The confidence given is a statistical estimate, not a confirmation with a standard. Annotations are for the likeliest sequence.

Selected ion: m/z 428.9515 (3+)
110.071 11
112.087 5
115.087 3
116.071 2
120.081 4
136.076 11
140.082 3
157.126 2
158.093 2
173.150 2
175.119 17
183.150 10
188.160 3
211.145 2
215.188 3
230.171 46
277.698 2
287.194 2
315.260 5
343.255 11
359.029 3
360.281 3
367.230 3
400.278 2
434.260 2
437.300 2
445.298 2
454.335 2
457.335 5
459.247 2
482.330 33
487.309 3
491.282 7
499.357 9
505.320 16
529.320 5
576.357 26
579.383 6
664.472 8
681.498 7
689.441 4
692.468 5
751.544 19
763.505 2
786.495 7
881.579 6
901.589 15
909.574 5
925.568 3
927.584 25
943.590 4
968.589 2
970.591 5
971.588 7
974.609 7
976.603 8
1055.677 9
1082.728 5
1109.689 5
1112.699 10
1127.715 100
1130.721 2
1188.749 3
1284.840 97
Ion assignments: y2 (505.32), y3 (576.36), y4 (689.44), y5 (786.50), b1 (343.26), b2 (499.36), b6 (909.57), y2-H2O (487.31), y6-NH3 (925.57), b2-NH3 (482.33), b3-NH3 (579.38), b4-NH3 (692.47), b5-NH3 (763.51), a1 (315.26), a6 (881.58), precursor (1284.84), imm. R-NH3 (112.09), whole tag (230.17)
Peptide: [TMT6plex]-IRPIAEK[TMT6plex] (moderate); alternatively [TMT6plex]-IRPLAEK[TMT6plex] (very weak)

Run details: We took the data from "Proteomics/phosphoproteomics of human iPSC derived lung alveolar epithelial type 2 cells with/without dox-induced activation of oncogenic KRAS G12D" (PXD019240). Material from Homo sapiens was analysed. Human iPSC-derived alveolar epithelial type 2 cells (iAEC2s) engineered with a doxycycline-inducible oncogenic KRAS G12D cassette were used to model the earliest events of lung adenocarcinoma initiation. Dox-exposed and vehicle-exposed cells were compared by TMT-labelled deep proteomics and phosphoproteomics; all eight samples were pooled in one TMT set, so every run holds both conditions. The proteins had been digested by trypsin. Spectrometer: Q Exactive HF-X. Fragment peaks have been charge-reduced to 1+ wherever their charge could be determined.